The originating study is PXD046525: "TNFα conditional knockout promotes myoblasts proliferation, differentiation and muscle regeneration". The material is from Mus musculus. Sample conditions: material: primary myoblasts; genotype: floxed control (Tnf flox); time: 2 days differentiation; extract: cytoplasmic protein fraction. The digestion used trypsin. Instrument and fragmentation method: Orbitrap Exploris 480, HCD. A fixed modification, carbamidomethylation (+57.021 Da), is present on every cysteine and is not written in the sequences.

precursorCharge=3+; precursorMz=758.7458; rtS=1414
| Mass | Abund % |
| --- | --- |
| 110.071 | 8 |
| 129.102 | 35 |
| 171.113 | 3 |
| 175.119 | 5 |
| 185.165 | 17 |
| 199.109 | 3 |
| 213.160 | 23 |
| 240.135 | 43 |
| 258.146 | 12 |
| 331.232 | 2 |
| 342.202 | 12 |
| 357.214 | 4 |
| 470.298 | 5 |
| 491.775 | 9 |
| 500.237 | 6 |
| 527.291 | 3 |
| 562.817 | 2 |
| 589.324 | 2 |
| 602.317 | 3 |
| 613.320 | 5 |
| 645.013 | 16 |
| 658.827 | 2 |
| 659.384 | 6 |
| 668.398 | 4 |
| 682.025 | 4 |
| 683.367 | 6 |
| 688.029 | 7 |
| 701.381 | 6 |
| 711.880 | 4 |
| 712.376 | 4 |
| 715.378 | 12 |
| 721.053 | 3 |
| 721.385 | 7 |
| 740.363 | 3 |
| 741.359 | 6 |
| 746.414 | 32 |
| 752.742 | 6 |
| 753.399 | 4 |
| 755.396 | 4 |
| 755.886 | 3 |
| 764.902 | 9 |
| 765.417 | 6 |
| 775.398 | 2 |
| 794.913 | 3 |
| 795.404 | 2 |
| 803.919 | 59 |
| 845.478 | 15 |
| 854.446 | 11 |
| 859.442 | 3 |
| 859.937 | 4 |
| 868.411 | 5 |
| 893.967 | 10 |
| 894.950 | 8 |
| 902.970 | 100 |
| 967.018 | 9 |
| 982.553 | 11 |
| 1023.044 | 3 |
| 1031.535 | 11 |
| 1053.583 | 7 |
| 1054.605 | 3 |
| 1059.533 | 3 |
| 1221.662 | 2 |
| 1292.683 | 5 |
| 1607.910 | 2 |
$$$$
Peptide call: IVEKPTPSGPSGAAHVSGSQIVR
Conf.: 0.99
Modifications: none; Molecular formula: C98H164N30O32; Calculated mass: 2273.2128 Da; Precursor error: +1.2 ppm; Intensity explained: 81%; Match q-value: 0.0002; Precursor neutral mass: 2273.216 Da; Cleavage: one end was not made by the enzyme; Stretches of unproven order: P10-G12, G18-V22
Assignments: 110.071: immonium H, 171.113: int PT-CO, 175.119: y1+, 185.165: a2+, 199.109: int PT, 213.160: b2+, 240.135: int EK-H2O, 258.146: int EK, 342.202: b3+, 357.214: int VEK, 470.298: b4+, 491.775: y9++, 527.291: y10++, 562.817: y11++, 602.317: b13-H2O++, 645.013: y20+++, 659.384: y6+, 668.398: b6+, 683.367: y14++, 688.029: y21+++, 711.880: y15++, 712.376: y15++ iso1, 715.378: b15++, 721.053: y22+++, 721.385: y22+++ iso1, 746.414: y7+, 752.742: precursor-H2O+++, 755.396: y16++, 764.902: b16++, 794.913: y17-H2O++, 795.404: y17-NH3++, 803.919: y17++, 845.478: y8+, 854.446: y18++, 893.967: y19-H2O++, 902.970: y19++, 967.018: y20++, 982.553: y9+, 1031.535: y21++, 1053.583: y10+, 1221.662: b13+, 1292.683: b14+